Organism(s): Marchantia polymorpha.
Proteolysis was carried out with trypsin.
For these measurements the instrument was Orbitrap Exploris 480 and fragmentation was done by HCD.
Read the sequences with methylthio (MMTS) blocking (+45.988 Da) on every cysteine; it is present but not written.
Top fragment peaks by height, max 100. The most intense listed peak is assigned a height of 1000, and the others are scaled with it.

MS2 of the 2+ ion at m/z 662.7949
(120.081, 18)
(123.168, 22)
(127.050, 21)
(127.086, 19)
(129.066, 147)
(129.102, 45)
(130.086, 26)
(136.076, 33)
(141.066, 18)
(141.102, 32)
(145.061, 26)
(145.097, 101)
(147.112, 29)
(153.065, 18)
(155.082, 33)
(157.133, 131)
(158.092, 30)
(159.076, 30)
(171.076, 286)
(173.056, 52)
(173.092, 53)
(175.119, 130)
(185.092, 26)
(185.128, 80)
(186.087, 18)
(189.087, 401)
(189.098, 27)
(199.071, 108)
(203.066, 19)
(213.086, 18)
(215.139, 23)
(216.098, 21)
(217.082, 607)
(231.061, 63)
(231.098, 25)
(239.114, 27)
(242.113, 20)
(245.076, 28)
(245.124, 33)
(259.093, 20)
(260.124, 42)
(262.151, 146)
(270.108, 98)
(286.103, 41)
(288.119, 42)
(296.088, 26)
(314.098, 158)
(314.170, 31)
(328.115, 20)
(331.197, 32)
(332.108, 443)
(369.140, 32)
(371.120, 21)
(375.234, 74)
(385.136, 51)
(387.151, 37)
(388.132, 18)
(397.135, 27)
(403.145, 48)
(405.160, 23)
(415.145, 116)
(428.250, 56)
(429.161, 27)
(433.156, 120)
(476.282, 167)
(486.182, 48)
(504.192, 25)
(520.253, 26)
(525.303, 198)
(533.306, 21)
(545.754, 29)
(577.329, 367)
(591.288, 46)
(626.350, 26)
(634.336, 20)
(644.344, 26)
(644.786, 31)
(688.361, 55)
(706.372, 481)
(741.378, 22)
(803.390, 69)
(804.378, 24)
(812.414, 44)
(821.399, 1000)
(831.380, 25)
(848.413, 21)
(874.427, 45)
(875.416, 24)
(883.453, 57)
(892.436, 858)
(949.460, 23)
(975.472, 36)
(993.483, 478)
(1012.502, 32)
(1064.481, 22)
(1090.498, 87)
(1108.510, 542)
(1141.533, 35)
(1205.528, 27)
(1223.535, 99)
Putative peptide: TDDTADETTLSR
Probability: 0.99
Alternatives: none
Mods: none; Chemical formula: C51H85N15O26; Mass error: -2.8 ppm; Matched intensity: 76%; Measured neutral mass: 1323.575 Da
Peak labels: 145.10 (internal TA-28); 155.08 (internal TA-18); 158.09 (y1-17); 173.09 (internal TA); 175.12 (y1); 189.09 (a2); 199.07 (b2-18); 203.07 (internal DD-28); 213.09 (internal ET-18); 215.14 (internal TL); 217.08 (b2); 231.06 (internal DD); 231.10 (internal ET); 245.08 (internal DE); 245.12 (y2-17); 262.15 (y2); 270.11 (internal DTA-18); 288.12 (internal DTA); 314.10 (b3-18); 332.11 (b3); 375.23 (y3); 403.15 (internal DDTA); 405.16 (a4); 415.15 (b4-18); 433.16 (b4); 476.28 (y4); 486.18 (b5-18); 504.19 (b5); 545.75 (y10-18(2+)); 577.33 (y5); 688.36 (y6-18); 706.37 (y6); 803.39 (y7-18); 804.38 (y7-17); 821.40 (y7); 874.43 (y8-18); 875.42 (y8-17); 892.44 (y8); 975.47 (y9-18); 993.48 (y9); 1090.50 (y10-18); 1108.51 (y10); 1205.53 (y11-18); 1223.54 (y11)